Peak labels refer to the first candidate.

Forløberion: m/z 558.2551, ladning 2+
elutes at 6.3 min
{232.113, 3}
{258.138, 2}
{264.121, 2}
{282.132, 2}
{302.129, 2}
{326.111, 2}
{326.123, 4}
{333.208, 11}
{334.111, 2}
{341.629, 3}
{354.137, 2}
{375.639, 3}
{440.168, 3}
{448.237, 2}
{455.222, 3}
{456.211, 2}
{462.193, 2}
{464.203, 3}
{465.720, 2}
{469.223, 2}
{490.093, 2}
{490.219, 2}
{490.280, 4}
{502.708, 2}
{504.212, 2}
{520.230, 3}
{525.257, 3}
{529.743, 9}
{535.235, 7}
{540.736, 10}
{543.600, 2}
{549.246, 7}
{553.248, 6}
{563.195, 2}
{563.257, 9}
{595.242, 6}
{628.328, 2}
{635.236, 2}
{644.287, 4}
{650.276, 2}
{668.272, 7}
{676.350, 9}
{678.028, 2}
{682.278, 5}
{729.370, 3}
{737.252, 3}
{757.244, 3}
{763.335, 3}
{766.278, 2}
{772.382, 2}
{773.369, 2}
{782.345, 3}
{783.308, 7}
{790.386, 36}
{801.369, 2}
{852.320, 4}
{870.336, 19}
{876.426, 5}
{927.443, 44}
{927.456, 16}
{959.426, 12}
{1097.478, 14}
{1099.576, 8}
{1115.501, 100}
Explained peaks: 333.208 = y3, 448.237 = y4, 563.257 = y5, 282.132 = y5²⁺, 676.350 = y6, 790.386 = y7, 927.456 = y8, 529.743 = y9²⁺, 326.123 = b3, 440.168 = b4, 553.248 = b5, 668.272 = b6, 783.308 = b7, 870.336 = b8, 772.382 = y7-H2O, 773.369 = y7-NH3, 455.222 = y8-H2O²⁺, 535.235 = b5-H2O, 650.276 = b6-H2O, 766.278 = b7-NH3, 852.320 = b8-H2O, 525.257 = a5, 549.246 = parent-H2O²⁺, 1115.501 = parent
Matches:
1. GMHNLDDSVK, secure
Elemental formula: C45H74N14O17S
Precursor mass error: -10.8 ppm
Share of listed intensity explained: 60%
Backbone bonds with an ion: 8 of 9
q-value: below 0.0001
Observed mass: 1114.496 Da

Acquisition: Proteolysis: trypsin.